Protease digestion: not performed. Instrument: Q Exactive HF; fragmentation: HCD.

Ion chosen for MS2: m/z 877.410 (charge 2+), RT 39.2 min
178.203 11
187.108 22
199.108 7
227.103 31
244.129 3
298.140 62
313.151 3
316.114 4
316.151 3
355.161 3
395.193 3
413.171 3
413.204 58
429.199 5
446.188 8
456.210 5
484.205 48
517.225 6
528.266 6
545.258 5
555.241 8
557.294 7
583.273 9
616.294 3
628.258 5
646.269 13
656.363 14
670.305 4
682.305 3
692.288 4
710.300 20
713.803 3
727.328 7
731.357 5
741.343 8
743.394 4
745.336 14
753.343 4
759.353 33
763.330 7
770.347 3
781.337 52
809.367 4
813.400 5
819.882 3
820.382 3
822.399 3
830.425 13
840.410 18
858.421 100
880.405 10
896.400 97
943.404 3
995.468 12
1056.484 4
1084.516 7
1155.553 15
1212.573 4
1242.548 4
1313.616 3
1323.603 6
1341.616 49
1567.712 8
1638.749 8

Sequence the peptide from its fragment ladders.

Precursor m/z 877.410, charge 2+, neutral mass 1752.805 Da.

y series, C-terminal end first, starting from the mass of water plus a proton (19.018):
y2 187.108: +168.090 = possibly A + P
y3 316.151: +129.043 = E
y4 413.204: +97.053 = P
y(n) 670.305: +257.101 = possibly A + W, or E + Q
y(n) 896.400: +226.095 = possibly E + P
y(n) 995.468: +99.068 = V
From the end of the y ladder to the whole peptide (MH+): 758.34 = unidentified residues

b ladder, starting at 1.007 for a proton, read from the N-terminus:
b(n) 446.188: +445.181 = unidentified residues
b(n) 517.225: +71.037 = A
b(n) 646.269: +129.044 = E
b(n) 759.353: +113.084 = L/I
b(n) 858.421: +99.068 = V
b(n) 1084.516: +226.095 = possibly E + P
b(n) 1155.553: +71.037 = A
b(n) 1212.573: +57.020 = G
b(n) 1341.616: +129.043 = E
b(n) 1567.712: +226.096 = possibly E + P
b(n) 1638.749: +71.037 = A
MH+ minus water minus the last b ion: 97.05 = P

That gives <445.181>AELV<226.095>AGEPEAP; these steps do not settle the rest. L is written for L/I.

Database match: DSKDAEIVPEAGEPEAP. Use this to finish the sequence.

The gap of 445.181 is DSKD, calculated 445.181.
The gap of 226.095 is PE, calculated 226.095.
Total: 1752.805 Da calculated, 1752.805 Da from the precursor.

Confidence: secure
Explained peaks: y2 at 187.108, PE-CO internal at 199.108, PE internal at 227.103, KD internal at 244.129, y3-H2O at 298.140, b3-H2O at 313.151, DAE internal at 316.114, y3 at 316.151, PEAG internal at 355.161, y4-H2O at 395.193, y4 at 413.204, DAEI internal at 429.199, b4 at 446.188, PEAGE internal at 484.205, b5 at 517.225, b6-H2O at 628.258, b6 at 646.269, y7 at 670.305, a7 at 731.357, b7-H2O at 741.343, b7 at 759.353, y8-H2O at 781.337, b16 2+ at 819.882, b16 2+ isotope at 820.382, a8 at 830.425, b8-H2O at 840.410, b8 at 858.421, y9 at 896.400, y10 at 995.468, b10 at 1084.516, b11 at 1155.553, b12 at 1212.573, a13 at 1313.616, b13-H2O at 1323.603, b13 at 1341.616, b15 at 1567.712, b16 at 1638.749